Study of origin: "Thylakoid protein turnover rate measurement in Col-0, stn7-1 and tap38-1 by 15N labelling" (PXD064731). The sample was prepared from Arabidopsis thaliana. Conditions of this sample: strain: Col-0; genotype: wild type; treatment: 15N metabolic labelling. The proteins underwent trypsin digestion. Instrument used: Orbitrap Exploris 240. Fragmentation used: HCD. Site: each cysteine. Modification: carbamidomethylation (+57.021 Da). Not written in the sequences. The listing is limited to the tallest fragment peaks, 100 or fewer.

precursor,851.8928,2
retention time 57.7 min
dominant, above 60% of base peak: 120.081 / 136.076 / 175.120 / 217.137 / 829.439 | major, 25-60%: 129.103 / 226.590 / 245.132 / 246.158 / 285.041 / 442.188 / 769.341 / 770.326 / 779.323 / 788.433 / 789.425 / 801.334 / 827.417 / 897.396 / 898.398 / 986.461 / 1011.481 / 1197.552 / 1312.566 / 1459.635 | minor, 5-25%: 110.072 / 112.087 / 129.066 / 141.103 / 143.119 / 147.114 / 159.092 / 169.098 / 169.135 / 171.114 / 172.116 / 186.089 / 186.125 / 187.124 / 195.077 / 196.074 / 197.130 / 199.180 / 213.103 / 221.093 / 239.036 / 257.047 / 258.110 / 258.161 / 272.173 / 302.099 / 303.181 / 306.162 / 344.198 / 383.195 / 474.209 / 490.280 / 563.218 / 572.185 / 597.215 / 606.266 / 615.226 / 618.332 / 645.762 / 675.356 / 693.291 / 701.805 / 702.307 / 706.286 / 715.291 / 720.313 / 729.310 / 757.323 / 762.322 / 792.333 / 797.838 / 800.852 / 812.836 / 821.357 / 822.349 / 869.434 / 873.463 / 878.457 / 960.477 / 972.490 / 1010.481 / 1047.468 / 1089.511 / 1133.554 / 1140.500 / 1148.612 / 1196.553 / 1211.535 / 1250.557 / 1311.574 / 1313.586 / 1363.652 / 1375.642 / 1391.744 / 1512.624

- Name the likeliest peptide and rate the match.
  MLFDGEIQYNMDAR, probability 99%

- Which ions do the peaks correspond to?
  175.120 [y1+], 246.158 [y2+], 606.266 [y5+], 769.341 [y6+], 897.396 [y7+], 1010.481 [y8+], 1196.553 [y10+], 1311.574 [y11+], 245.132 [b2+], 693.291 [b6+], 1211.535 [b10+], 474.209 [y4-H2O+], 217.137 [a2+], 302.099 [int DGE], 112.087 [R-NH3 immonium], 120.081 [F immonium], 136.076 [Y immonium], 1197.552 [y10+ 13C]